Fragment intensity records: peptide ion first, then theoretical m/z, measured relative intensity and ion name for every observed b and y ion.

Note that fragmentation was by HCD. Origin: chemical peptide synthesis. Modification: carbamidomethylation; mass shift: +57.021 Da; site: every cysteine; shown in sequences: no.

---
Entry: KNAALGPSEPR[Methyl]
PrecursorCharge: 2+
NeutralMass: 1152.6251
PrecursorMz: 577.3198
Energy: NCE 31
masses: [656.336, 286.187, 769.420, 1025.537, 911.495, 840.457, 599.315, 498.303, 868.452, 385.219, 243.145, 314.182, 189.135, 555.325, 300.161]
heights: [100, 69, 53, 53, 41, 40, 35, 24, 21, 13, 11, 11, 8, 6, 1]
assignment: ["y6", "y2", "y7", "y10", "y9", "y8", "y5", "b5", "b9", "b4", "b2", "b3", "y1", "b6", "y5²⁺"]

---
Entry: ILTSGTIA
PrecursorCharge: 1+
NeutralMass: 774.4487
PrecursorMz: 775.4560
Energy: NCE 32
masses: [227.175, 573.324, 328.223, 203.139, 472.277, 549.288, 686.408, 448.240, 304.187, 361.208, 662.372]
heights: [100, 50, 45, 25, 25, 16, 11, 9, 5, 5, 4]
assignment: ["b2", "b6", "b3", "y2", "b5", "y6", "b7", "y5", "y3", "y4", "y7"]

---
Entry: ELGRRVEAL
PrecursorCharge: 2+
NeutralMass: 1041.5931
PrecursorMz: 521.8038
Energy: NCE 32
masses: [457.283, 420.738, 456.257, 132.102, 400.741, 203.139, 306.682, 243.134, 356.217, 587.351]
heights: [100, 57, 40, 29, 26, 20, 11, 9, 9, 9]
assignment: ["y8²⁺", "b7²⁺", "b4", "y1", "y7²⁺", "y2", "b5²⁺", "b2", "b6²⁺", "y5"]

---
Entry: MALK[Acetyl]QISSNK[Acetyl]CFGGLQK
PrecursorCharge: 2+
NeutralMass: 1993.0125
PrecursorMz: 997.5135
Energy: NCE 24
masses: [1267.610, 1380.694, 1508.753, 727.417, 486.274, 1180.578, 614.333, 809.397, 502.298, 839.933, 979.503, 649.367, 896.475, 1093.546, 275.171, 1492.729, 316.169, 445.277, 814.449, 1185.630, 147.113, 203.085, 388.255]
heights: [100, 40, 40, 36, 35, 35, 32, 30, 27, 23, 21, 14, 14, 13, 11, 11, 10, 10, 10, 10, 4, 3, 3]
assignment: ["y11", "y12", "y13", "b6", "b4", "y10", "b5", "y7", "y5", "y14²⁺", "y8", "y6", "y15²⁺", "y9", "y2", "b12", "b3", "y4", "b7", "b10", "y1", "b2", "y3"]

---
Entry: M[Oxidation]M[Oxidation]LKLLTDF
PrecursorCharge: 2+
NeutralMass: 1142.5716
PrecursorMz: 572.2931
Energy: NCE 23
masses: [489.754, 281.113, 863.473, 762.425, 166.086, 978.500, 382.161, 849.508, 295.078, 736.424, 432.240, 408.162, 649.341, 495.245, 996.543, 536.257, 608.329, 381.716]
heights: [100, 52, 41, 40, 33, 28, 25, 21, 18, 14, 9, 8, 8, 5, 5, 4, 4, 2]
assignment: ["b8²⁺", "y2", "b7", "b6", "y1", "b8", "y3", "y7", "b2", "y6", "b7²⁺", "b3", "b5", "y4", "y8", "b4", "y5", "b6²⁺"]

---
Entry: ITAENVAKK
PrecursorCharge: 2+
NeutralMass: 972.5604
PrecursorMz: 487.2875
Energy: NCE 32
masses: [759.436, 860.484, 430.745, 215.139, 688.399, 559.356, 346.245, 275.208, 380.222, 147.113, 445.313]
heights: [100, 85, 34, 32, 19, 18, 15, 12, 11, 10, 8]
assignment: ["y7", "y8", "y8²⁺", "b2", "y6", "y5", "y3", "y2", "y7²⁺", "y1", "y4"]

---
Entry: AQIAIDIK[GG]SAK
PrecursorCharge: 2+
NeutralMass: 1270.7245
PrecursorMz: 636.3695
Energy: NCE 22
masses: [959.552, 200.103, 1072.636, 888.515, 775.431, 313.187, 536.822, 384.224, 497.308, 660.404, 305.182, 547.320, 612.335, 967.557, 600.851, 147.113, 725.419, 1125.626, 218.150, 480.280, 444.761, 1054.589]
heights: [100, 94, 84, 56, 47, 43, 35, 31, 15, 12, 11, 9, 7, 7, 5, 4, 4, 4, 3, 3, 2, 2]
assignment: ["y8", "b2", "y9", "y7", "y6", "b3", "y9²⁺", "b4", "b5", "y5", "y3", "y4", "b6", "b8", "y10²⁺", "y1", "b7", "b10", "y2", "y8²⁺", "y7²⁺", "b9"]

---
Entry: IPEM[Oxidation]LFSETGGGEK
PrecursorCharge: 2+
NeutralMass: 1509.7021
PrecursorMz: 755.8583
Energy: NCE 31
masses: [699.316, 911.411, 764.342, 1024.495, 1171.530, 487.222, 548.267, 1300.573, 147.113, 211.144, 677.310, 747.375, 340.187, 447.220, 1397.625, 390.198, 600.306, 650.790, 276.155, 333.177]
heights: [100, 36, 27, 20, 13, 12, 12, 10, 8, 8, 7, 6, 4, 4, 4, 3, 3, 3, 2, 2]
assignment: ["y13²⁺", "y9", "y8", "y10", "y11", "b4", "y6", "y12", "y1", "b2", "y7", "b6", "b3", "y5", "y13", "y4", "b5", "y12²⁺", "y2", "y3"]

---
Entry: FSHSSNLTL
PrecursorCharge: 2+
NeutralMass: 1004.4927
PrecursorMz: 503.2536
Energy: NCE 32
masses: [660.274, 773.358, 233.150, 132.102, 372.167, 459.199, 437.706, 874.405, 546.231, 330.640, 387.182, 235.108]
heights: [100, 97, 96, 70, 26, 20, 13, 12, 10, 6, 5, 3]
assignment: ["b6", "b7", "y2", "y1", "b3", "b4", "b8²⁺", "b8", "b5", "b6²⁺", "b7²⁺", "b2"]